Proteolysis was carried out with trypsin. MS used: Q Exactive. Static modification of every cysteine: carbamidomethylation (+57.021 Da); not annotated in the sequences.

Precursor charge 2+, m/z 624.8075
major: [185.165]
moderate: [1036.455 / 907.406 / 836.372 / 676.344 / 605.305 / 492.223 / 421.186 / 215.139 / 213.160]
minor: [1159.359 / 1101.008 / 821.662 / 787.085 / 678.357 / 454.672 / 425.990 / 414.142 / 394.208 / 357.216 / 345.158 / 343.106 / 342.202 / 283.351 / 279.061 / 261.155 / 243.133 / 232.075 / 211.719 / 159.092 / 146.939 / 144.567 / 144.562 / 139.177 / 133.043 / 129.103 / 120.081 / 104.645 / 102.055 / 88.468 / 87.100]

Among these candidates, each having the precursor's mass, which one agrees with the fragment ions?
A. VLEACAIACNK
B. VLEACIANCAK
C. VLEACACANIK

A
Count of matched b and y ions: 10 for A, 7 for B and 7 for C.

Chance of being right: 0.99
Identified fragments: 261.155 [y2+] | 421.186 [y3+] | 492.223 [y4+] | 605.305 [y5+] | 676.344 [y6+] | 836.372 [y7+] | 907.406 [y8+] | 1036.455 [y9+] | 213.160 [b2+] | 342.202 [b3+] | 129.103 [y1-H2O+] | 185.165 [a2+] | 215.139 [internal-LE-CO] | 232.075 [internal-AC] | 243.133 [internal-LE] | 345.158 [internal-CAI] | 102.055 [E immonium] | 133.043 [C(cam) immonium]